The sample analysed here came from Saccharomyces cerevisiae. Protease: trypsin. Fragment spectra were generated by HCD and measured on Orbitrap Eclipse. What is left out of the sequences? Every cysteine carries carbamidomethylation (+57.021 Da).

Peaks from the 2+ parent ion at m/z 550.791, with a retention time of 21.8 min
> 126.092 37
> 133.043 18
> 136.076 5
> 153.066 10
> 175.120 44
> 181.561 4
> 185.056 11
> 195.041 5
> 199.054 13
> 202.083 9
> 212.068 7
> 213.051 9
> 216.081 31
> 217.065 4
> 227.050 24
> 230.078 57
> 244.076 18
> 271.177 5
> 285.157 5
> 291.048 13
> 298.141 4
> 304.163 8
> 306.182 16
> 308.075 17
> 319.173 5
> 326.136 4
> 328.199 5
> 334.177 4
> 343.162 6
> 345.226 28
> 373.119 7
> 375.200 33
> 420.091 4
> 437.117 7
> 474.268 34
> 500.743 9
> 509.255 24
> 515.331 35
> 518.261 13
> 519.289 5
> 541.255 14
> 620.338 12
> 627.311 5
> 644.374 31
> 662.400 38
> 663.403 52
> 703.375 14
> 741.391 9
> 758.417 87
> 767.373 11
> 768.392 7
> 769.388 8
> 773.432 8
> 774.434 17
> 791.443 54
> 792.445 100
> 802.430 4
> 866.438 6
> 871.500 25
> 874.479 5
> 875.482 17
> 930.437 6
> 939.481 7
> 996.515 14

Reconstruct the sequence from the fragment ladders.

Neutral precursor mass: 1099.567 Da, from m/z 550.791 at charge 2+.

The y series is read from the C-terminus and starts from water plus a proton (19.018):
y1 175.120: +156.102 = R
y2 304.163: +129.043 = E
y3 375.200: +71.037 = A
y4 474.268: +99.068 = V
y ion 644.374: +170.106 = possibly A + V, or G + L/I (order not shown)
y ion 758.417: +114.043 = N
y ion 871.500: +113.083 = L/I
From the last y ion up to MH+: 229.07 = possibly D + N (order not shown)

From a start of one proton (1.007), the b ions read from the N-terminal end:
b2 230.078: +229.071 = possibly D + N (order not shown)
b3 343.162: +113.084 = L/I
b5 627.311: +284.149 = possibly Q + R (order not shown)

What the steps support is [gap 229.071]LN[gap 170.106]VAER; they leave the rest open. I and L are not distinguished.

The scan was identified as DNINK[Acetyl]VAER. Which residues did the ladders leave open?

DN weighs 229.070, for the gap of 229.071.
K[Acetyl] weighs 170.106, for the gap of 170.106.
Whole peptide: calculated 1099.562 Da, measured 1099.567.

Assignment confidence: very high
Labelled peaks: {"126.092": "immonium K(ac)-NH3", "175.120": "y1", "202.083": "a2", "212.068": "b2-H2O", "213.051": "b2-NH3", "230.078": "b2", "304.163": "y2", "326.136": "b3-NH3", "343.162": "b3", "375.200": "y3", "474.268": "y4", "627.311": "b5", "644.374": "y5", "741.391": "y6-NH3", "758.417": "y6", "871.500": "y7"}